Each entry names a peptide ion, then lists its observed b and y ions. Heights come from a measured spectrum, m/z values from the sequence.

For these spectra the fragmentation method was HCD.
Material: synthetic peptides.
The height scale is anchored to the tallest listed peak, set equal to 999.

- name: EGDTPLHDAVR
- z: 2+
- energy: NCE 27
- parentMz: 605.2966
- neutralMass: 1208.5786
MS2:
> 175.119 154 [y1]
> 302.098 154 [b3]
> 345.224 154 [y3]
> 403.146 230 [b4]
> 404.227 692 [y7 2+]
> 454.751 692 [y8 2+]
> 460.251 230 [y4]
> 512.265 154 [y9 2+]
> 540.775 307 [y10 2+]
> 597.310 461 [y5]
> 710.394 77 [y6]
> 807.447 999 [y7]
> 908.495 77 [y8]
$$$$

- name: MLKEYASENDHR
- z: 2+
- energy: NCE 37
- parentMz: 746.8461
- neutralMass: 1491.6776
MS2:
> 175.119 280 [y1]
> 312.178 999 [y2]
> 373.227 70 [b3]
> 502.269 270 [b4]
> 624.784 90 [y10 2+]
> 670.290 90 [y5]
> 757.322 310 [y6]
> 828.359 420 [y7]
> 991.423 629 [y8]
> 1120.465 460 [y9]
> 1248.560 100 [y10]
$$$$

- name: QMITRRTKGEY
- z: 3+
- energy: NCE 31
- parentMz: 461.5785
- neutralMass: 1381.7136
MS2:
> 182.081 999 [y1]
> 444.248 103 [b7 2+]
> 505.773 138 [y8 2+]
> 508.295 103 [b8 2+]
> 536.806 69 [b9 2+]
> 562.315 689 [y9 2+]
> 597.288 34 [y5]
> 601.327 964 [b10 2+]
> 627.835 689 [y10 2+]
$$$$

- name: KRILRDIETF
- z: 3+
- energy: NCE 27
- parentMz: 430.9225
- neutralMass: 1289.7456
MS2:
> 166.086 539 [y1]
> 267.134 130 [y2]
> 391.753 160 [b6 2+]
> 448.295 60 [b7 2+]
> 512.817 999 [b8 2+]
> 563.341 729 [b9 2+]
$$$$

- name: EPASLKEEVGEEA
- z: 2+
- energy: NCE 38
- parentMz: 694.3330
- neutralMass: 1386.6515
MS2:
> 219.098 999 [y2]
> 227.103 375 [b2]
> 298.140 125 [b3]
> 385.172 125 [b4]
> 626.351 250 [b6]
> 755.393 500 [b7]
> 884.436 375 [b8]
> 890.410 375 [y8]
> 983.504 125 [b9]
> 1003.494 125 [y9]
> 1040.526 250 [b10]
> 1090.526 250 [y10]
> 1161.563 125 [y11]
$$$$

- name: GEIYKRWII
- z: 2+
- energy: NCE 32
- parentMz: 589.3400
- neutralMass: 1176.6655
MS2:
> 132.102 120 [y1]
> 187.071 380 [b2]
> 245.186 60 [y2]
> 300.155 290 [b3]
> 358.234 60 [y5 2+]
> 439.766 240 [y6 2+]
> 467.251 90 [b7 2+]
> 496.308 160 [y7 2+]
> 523.793 130 [b8 2+]
> 560.829 130 [y8 2+]
> 587.366 190 [y4]
> 715.461 500 [y5]
> 747.415 360 [b6]
> 878.525 999 [y6]
> 933.494 110 [b7]
> 991.609 340 [y7]
$$$$